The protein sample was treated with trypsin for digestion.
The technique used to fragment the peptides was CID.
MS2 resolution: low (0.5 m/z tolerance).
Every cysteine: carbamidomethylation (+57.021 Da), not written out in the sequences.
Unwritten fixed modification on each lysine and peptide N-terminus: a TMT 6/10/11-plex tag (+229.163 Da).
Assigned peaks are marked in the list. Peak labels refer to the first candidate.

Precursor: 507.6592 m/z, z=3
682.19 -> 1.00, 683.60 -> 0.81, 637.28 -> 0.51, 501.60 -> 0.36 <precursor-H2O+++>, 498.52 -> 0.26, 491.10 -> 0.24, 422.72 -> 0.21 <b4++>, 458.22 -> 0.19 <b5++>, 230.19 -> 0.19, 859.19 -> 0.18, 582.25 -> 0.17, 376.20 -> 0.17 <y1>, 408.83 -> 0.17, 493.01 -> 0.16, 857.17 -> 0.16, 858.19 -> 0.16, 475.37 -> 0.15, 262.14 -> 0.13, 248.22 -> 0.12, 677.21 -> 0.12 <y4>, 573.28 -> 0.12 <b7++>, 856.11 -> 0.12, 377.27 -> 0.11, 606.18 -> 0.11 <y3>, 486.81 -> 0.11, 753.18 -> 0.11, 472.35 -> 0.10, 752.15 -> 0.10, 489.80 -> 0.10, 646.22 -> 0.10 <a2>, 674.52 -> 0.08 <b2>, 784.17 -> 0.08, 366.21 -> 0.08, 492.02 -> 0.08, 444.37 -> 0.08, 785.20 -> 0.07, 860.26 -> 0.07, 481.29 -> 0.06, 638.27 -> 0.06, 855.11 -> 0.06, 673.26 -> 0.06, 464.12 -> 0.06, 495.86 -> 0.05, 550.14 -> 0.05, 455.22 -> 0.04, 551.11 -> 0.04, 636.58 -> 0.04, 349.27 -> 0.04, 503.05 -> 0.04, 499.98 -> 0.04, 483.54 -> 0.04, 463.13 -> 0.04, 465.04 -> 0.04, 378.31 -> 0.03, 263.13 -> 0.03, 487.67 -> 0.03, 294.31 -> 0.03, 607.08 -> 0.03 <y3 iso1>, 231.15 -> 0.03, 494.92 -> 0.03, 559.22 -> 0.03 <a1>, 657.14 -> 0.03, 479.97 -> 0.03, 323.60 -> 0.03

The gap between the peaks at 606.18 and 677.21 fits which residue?
The peaks are 71.03 apart, matching alanine (A) with residue mass 71.04.

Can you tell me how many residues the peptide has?
Its length is 8 residues.

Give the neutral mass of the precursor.
Evaluating 3 × (m/z − 1.00728) gives 1519.956 Da.

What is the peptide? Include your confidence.
KSGLATEK [95%]